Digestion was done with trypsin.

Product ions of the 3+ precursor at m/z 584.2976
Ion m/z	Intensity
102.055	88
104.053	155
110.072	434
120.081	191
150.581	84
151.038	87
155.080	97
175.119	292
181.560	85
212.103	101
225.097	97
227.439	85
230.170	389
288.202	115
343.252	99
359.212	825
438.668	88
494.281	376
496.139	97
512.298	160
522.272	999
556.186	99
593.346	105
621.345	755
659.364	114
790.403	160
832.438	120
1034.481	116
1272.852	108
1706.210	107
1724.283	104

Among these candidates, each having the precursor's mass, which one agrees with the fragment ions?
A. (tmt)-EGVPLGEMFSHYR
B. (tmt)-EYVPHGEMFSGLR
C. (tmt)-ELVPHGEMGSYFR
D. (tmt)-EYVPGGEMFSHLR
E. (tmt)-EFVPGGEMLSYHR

Select D ((tmt)-EYVPGGEMFSHLR).

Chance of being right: 99%
Fragment ions:
- 102.055: immonium E
- 104.053: immonium M
- 110.072: immonium H
- 120.081: immonium F
- 155.080: int. PG
- 175.119: y1
- 212.103: int. PGG
- 225.097: int. SH
- 230.170: whole tag
- 288.202: y2
- 359.212: b1
- 494.281: a2
- 512.298: y4
- 522.272: b2
- 593.346: a3
- 621.345: b3
- 659.364: y5
- 790.403: y6
- 832.438: b6